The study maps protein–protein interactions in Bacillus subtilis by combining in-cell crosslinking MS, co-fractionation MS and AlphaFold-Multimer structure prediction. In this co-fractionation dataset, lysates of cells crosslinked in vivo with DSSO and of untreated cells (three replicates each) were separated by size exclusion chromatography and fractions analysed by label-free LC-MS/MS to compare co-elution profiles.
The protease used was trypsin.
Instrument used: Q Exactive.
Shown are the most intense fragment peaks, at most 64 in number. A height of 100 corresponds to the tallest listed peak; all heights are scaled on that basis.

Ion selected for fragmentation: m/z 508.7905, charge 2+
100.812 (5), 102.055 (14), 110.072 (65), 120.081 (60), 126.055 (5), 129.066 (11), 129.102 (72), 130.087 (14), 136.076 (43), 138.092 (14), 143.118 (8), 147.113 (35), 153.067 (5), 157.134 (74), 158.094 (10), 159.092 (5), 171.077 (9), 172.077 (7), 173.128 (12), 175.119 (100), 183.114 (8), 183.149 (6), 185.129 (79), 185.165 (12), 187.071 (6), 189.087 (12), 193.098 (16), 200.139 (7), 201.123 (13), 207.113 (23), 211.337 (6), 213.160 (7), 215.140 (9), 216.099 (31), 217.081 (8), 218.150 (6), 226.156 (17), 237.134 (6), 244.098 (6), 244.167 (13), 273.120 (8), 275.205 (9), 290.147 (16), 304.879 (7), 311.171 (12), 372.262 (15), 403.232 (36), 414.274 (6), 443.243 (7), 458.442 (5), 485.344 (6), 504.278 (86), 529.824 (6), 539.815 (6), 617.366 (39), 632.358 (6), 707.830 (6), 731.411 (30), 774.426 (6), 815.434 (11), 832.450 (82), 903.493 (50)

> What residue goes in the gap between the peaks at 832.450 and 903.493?
Peak-to-peak difference 71.043; matches alanine (A), residue mass 71.037.

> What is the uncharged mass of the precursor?
1015.566 Da, which is the difference m/z − 1.00728 multiplied by 2.

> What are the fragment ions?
[(157.134, "a2"), (158.094, "y1-NH3"), (175.119, "y1"), (185.129, "b2"), (215.140, "int(LT)"), (216.099, "int(TN)"), (273.120, "y2-NH3"), (290.147, "y2"), (403.232, "y3"), (443.243, "y8-H2O^2"), (504.278, "y4"), (617.366, "y5"), (731.411, "y6"), (815.434, "y7-NH3"), (832.450, "y7"), (903.493, "y8")]

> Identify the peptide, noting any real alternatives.
IATNLTIDR
Estimated probability: 0.99
Other possibilities: -

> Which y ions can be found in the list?
y1, y2, y3, y4, y5, y6, y7 and y8.

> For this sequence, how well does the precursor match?
Expected m/z 508.7904; deviation +0.2 ppm.

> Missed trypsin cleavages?
None present.

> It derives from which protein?
ECF RNA polymerase sigma factor SigW (sigW, Q45585), residues 76 to 84.